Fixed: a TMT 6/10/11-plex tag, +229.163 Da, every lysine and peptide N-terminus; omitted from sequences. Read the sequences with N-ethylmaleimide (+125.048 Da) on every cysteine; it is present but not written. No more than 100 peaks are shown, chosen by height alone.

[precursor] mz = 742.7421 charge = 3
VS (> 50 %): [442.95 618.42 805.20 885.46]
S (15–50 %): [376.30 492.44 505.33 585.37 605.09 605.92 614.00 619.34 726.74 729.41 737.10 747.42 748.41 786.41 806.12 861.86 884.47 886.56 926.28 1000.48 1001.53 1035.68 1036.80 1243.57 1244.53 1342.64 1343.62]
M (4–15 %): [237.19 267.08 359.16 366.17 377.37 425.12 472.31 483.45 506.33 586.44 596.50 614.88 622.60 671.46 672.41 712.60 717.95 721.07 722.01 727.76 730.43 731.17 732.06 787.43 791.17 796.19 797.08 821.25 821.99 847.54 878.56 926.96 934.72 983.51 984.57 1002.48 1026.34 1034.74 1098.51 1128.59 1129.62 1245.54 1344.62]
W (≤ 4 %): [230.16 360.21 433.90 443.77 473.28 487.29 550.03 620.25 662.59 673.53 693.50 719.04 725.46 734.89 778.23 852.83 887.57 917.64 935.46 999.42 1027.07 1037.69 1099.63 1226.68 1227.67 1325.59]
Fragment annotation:
376.30	y1 +K
505.33	y2 +E
618.42	y3 +L
747.42	y4 +E
884.47	y5 +H
442.95	y5++
983.51	y6 +V
492.44	y6++
1098.51	y7 +D
614.00	y8++ +Q
671.46	y9++ +D
721.07	y10++ +V
359.16	b1 +E
472.31	b2 +L
585.37	b3 +L
672.41	b4 +S
786.41	b5 +N
885.46	b6 +V
1000.48	b7 +D
1128.59	b8 +Q
1243.57	b9 +D
622.60	b9++
1342.64	b10 +V
805.20	b12++ +HE
861.86	b13++ +L
926.28	b14++ +E
487.29	y2-H2O
729.41	y4-H2O
360.21	b1 isotope
377.37	y1 isotope
506.33	y2 isotope
619.34	y3 isotope
673.53	b4 isotope
886.56	b6 isotope
1001.53	b7 isotope
1099.63	y7 isotope
Likeliest peptide: ELLSNVDQDVHELEK
Estimated confidence: confident
Mods: only the fixed ones; Elemental formula: C91[13C]8H162N22[15N]2O33; Calculated mass: 2225.1945 Da; Precursor mass error: +4.5 ppm; Cleavages seen: 14 of 14; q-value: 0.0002; Species: Mus musculus; Stretches of unproven order: none

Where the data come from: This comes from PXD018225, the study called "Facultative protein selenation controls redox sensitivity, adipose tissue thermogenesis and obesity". Organism of origin: Mus musculus. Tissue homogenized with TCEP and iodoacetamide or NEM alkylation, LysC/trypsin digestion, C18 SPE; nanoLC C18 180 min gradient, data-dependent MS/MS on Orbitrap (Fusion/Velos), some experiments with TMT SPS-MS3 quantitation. Digested with trypsin. Instrument = LTQ Orbitrap Velos; fragmentation = CID. Fragment masses are of low resolution, good to about 0.5 m/z.